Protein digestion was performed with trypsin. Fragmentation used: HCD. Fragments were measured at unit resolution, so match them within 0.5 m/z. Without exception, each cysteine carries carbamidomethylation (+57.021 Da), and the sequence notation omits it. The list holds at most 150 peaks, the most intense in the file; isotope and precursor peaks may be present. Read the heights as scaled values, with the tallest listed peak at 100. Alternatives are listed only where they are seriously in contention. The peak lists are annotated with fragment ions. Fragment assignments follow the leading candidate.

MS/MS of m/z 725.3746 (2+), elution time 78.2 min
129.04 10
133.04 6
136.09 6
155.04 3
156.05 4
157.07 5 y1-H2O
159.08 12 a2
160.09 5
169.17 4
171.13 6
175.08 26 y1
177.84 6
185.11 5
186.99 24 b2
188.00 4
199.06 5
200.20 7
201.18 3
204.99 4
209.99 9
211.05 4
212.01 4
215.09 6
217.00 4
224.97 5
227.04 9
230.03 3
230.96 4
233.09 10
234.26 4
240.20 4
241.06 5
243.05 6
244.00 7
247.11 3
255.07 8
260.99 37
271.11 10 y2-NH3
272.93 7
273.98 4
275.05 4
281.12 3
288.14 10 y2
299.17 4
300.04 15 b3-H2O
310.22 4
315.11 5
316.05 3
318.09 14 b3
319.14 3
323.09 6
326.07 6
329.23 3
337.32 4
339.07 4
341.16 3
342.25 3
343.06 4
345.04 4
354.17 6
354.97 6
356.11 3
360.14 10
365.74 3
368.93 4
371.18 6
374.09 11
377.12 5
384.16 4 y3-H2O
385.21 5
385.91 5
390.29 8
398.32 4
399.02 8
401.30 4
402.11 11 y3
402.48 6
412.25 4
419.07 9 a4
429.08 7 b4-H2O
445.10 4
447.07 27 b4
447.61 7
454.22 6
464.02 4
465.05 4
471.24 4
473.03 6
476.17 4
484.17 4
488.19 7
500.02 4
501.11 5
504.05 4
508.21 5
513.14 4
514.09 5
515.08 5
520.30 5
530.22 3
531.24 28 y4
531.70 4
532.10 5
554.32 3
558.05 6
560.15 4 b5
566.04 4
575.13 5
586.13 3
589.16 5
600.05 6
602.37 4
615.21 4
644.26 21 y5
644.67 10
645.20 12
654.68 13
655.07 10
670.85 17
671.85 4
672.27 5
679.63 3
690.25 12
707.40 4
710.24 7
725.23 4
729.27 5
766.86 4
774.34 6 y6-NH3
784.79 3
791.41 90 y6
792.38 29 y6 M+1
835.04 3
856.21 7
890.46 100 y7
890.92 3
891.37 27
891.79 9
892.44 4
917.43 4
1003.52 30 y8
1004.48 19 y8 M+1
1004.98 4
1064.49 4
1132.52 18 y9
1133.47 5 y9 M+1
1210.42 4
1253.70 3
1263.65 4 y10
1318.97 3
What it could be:
- GEMEIVFLENLR (99%)
Mods: none
Elemental formula: C64H104N16O20S
Mass error: +0.9 ppm
Bond coverage: 10 of 11
Observed mass: 1448.735 Da
Order not fixed by the main ion series: G1-E2